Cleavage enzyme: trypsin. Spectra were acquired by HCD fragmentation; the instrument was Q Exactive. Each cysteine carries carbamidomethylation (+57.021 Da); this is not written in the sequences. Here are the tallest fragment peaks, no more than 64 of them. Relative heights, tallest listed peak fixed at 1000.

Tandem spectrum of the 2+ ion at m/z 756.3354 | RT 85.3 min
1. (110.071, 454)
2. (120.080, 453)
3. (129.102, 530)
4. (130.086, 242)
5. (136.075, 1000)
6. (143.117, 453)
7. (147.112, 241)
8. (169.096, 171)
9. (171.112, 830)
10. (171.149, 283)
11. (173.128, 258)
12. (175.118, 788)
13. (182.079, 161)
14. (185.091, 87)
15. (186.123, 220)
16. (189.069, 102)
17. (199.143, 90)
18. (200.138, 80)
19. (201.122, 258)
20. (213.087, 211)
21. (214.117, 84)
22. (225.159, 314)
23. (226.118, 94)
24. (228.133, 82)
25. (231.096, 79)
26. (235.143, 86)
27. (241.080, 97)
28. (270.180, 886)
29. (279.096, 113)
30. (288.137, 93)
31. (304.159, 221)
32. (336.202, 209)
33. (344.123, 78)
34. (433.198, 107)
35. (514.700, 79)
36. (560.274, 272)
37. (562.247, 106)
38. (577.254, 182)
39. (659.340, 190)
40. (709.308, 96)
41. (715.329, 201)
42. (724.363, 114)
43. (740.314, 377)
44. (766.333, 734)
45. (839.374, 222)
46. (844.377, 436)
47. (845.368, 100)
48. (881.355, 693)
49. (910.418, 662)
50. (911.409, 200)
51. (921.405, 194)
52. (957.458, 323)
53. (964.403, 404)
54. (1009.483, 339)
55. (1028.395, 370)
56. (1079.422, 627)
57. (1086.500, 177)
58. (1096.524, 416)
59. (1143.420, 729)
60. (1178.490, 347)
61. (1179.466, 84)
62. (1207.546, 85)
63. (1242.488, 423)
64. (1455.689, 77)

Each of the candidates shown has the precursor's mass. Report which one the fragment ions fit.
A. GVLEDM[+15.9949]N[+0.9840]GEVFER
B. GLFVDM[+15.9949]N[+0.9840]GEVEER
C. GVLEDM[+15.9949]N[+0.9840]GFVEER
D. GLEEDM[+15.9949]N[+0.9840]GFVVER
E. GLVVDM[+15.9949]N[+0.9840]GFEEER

Choose E, GLVVDM[+15.9949]N[+0.9840]GFEEER.

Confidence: confident, 99%
Annotated peaks: y1 +R at 175.118 | y2 +E at 304.159 | y3 +E at 433.198 | y4 +E at 562.247 | y5 +F at 709.308 | y6 +G at 766.333 | y7 +N[+0.9840] at 881.355 | y8 +M[+15.9949] at 1028.395 | y8^2+ at 514.700 | y9 +D at 1143.420 | y10 +V at 1242.488 | b2 +GL at 171.112 | b3 +V at 270.180 | y9-CH4SO at 1079.422 | y10-CH4SO at 1178.490 | a2 at 143.117 | F immonium at 120.080